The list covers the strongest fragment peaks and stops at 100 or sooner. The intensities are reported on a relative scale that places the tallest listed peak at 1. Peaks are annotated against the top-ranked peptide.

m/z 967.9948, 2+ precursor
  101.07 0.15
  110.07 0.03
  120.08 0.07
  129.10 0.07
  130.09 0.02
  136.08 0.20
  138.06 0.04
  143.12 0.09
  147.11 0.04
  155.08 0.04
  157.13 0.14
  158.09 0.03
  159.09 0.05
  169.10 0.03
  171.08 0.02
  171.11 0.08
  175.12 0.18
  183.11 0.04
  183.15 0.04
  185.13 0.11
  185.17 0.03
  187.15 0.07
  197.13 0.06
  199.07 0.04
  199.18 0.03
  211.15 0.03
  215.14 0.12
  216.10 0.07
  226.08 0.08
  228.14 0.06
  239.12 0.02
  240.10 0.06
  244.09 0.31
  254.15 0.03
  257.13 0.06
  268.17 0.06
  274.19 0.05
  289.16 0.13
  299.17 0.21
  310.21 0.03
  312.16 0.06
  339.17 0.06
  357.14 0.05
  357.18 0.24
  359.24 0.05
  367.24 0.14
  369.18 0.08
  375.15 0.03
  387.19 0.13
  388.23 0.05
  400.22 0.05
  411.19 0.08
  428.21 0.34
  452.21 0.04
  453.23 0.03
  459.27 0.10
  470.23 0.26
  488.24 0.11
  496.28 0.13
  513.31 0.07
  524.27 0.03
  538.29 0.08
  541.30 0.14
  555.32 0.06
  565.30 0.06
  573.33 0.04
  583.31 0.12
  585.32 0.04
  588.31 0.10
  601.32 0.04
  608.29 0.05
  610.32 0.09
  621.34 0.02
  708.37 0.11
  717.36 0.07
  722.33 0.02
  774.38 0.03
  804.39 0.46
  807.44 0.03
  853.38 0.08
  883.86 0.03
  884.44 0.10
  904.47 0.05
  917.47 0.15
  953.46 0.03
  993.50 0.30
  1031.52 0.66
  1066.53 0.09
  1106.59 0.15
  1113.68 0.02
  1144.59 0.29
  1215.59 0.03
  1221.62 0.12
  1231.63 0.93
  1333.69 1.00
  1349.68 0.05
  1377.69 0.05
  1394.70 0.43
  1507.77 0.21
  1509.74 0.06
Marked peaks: Imm-Y 136.08 | internal AV-28 143.12 | a2 157.13 | y1-17 158.09 | internal AV 171.11 | y1 175.12 | b2 185.13 | internal NE-28 216.10 | internal NE-18 226.08 | internal LN 228.14 | internal NE 244.09 | y2 289.16 | b3 299.17 | internal LNE-18 339.17 | internal LNE 357.18 | y3 388.23 | a4 400.22 | b4-17 411.19 | b4 428.21 | y4 459.27 | b5-17 524.27 | b5 541.30 | y5 588.31 | y6 717.36 | b7-17 774.38 | y7 804.39 | b8 904.47 | y8 917.47 | y9 1031.52 | y10 1144.59 | y11 1231.63 | y12-17 1377.69 | y12 1394.70 | y13 1507.77
Best hit: ALNELYSLNLSEEAVNR
Estimated probability: 0.99
Mods: none
Monoisotopic mass: 1933.9745 Da
Mass error: +0.3 ppm
Share of listed intensity explained: 54%
Bonds covered: 15 of 16
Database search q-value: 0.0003
Organism: Trypanosoma brucei
Order not fixed by the main ion series: A1-L2

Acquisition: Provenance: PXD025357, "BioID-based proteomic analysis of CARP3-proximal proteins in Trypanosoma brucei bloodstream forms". The sample was obtained from Trypanosoma brucei. Sample conditions: material: cells; time: bloodstream form. Peptides were generated by digestion with trypsin. Source instrument: Q Exactive. Fragment peaks have been charge-reduced to 1+ wherever their charge could be determined.